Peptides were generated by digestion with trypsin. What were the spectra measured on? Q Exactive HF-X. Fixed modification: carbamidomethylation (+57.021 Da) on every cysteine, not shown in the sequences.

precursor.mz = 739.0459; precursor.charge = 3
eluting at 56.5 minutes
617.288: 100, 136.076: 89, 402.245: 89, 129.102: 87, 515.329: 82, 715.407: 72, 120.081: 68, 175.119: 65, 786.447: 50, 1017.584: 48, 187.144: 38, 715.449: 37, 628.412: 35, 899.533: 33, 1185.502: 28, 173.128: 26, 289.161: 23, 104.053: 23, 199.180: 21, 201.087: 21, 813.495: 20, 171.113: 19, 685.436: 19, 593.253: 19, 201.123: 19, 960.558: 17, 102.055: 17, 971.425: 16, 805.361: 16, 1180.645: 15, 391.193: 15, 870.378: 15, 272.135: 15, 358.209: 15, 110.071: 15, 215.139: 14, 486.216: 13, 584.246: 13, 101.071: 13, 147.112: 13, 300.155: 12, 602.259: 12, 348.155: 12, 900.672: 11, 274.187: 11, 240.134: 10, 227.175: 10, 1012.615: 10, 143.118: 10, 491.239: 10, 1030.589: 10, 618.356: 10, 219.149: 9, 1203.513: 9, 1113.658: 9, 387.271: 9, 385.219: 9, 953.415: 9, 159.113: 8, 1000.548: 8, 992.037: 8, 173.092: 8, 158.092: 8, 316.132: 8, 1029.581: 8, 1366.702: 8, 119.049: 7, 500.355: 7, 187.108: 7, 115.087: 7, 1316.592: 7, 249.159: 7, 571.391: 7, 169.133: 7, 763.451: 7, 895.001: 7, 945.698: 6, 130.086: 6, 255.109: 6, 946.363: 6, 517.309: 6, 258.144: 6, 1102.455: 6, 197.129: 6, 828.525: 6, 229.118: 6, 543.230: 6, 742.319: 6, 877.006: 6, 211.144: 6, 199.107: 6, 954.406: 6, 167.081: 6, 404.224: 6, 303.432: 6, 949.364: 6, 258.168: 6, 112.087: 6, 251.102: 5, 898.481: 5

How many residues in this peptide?
21 amino acid residues.

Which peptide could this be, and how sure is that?
LPQGCGEQTMTLLAPTLAASR - 99%

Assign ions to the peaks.
101.071 [immonium Q], 102.055 [immonium E], 104.053 [immonium M], 112.087 [immonium R-NH3], 158.092 [y1-NH3], 175.119 [y1], 211.144 [b2], 358.209 [y7^2+], 404.224 [y4], 517.309 [y5], 618.356 [y6], 715.407 [y7], 742.319 [b7], 786.447 [y8], 870.378 [b8], 899.533 [y9], 953.415 [b9-H2O], 954.406 [b9-NH3], 971.425 [b9], 1012.615 [y10], 1113.658 [y11], 1185.502 [b11-H2O], 1203.513 [b11], 1316.592 [b12]

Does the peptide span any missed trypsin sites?
No.

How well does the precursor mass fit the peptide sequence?
Expected m/z 739.0452; deviation +1.0 ppm.

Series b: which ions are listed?
b2, b7, b8, b9, b11 and b12.

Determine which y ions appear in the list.
y1, y4, y5, y6, y7, y8, y9, y10 and y11.